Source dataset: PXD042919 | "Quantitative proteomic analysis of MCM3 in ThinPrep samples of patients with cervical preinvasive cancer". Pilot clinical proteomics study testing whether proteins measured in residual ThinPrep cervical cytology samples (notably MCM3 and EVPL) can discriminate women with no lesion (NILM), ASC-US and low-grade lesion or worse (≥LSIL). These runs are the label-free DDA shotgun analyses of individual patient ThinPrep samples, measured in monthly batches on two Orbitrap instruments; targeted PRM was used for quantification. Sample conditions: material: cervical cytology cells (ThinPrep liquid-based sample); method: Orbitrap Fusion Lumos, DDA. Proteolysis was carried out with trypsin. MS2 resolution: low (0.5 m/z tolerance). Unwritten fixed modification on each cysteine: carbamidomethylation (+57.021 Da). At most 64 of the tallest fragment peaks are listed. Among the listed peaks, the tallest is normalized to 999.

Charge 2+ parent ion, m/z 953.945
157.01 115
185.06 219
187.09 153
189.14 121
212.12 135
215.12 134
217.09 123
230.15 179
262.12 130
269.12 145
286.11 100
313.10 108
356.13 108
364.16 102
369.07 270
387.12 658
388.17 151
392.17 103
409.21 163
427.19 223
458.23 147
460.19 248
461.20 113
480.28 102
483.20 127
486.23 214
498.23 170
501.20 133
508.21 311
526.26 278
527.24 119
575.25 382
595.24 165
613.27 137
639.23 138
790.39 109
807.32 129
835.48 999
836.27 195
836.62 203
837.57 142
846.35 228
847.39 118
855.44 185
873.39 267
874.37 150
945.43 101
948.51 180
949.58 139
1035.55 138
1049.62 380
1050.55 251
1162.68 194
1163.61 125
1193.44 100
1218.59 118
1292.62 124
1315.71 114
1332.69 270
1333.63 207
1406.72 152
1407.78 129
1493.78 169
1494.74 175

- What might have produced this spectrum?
  GGPGSAVSPYPTFNPSSDVA
Match probability: 0.99

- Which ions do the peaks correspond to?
  y2 189.14, b3 212.12, b4 269.12, y3-H2O 286.11, b5 356.13, b6-H2O 409.21, b6 427.19, y5-H2O 460.19, a7 498.23, b7-H2O 508.21, b7 526.26, b7 iso1 527.24, y6 575.25, b8-H2O 595.24, b8 613.27, b10-H2O 855.44, b10 873.39, b10 iso1 874.37, b13 1218.59, b14 1332.69, b14 iso1 1333.63